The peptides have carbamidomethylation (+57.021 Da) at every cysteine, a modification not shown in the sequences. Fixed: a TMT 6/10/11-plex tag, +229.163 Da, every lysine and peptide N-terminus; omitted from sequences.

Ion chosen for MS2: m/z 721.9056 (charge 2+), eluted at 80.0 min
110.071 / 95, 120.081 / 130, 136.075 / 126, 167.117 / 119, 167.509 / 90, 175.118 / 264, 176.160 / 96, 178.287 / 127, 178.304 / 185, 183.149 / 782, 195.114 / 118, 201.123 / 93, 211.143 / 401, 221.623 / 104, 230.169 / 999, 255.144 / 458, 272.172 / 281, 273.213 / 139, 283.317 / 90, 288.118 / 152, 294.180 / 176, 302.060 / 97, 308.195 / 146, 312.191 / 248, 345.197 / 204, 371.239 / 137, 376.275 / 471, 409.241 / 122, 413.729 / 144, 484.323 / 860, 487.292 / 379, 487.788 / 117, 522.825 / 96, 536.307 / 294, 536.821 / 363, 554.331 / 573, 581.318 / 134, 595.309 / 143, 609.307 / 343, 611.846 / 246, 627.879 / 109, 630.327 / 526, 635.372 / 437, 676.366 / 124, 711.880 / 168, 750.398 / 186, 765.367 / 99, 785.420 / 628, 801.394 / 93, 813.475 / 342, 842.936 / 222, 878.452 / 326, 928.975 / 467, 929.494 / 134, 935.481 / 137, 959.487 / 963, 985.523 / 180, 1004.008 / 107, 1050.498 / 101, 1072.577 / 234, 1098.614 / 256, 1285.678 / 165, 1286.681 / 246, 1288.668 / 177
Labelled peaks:
m/z 175.118: y1
m/z 230.169: cleaved tag
m/z 255.144: y2-NH3
m/z 272.172: y2
m/z 345.197: b1
m/z 371.239: y3
m/z 484.323: y4
m/z 630.327: b4
m/z 813.475: y7
m/z 959.487: b7
m/z 1072.577: b8
m/z 1098.614: y10
Interpretation: DGLDLTDIVPR 99%
Modifications: only the fixed ones
Theoretical neutral mass: 1441.7979 Da
Error: -0.9 ppm
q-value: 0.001
Order not shown by the fragments: G2-D4, L5-D7

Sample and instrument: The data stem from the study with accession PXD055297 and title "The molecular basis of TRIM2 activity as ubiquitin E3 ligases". Species listed for the study: Homo sapiens and Mus musculus. The sample: method: TMT isobaric labelling, high pH reversed-phase fractionation, nanoLC-MS/MS DDA; fraction: fraction 10. The protein sample was treated with trypsin for digestion. Fragmentation mode: HCD.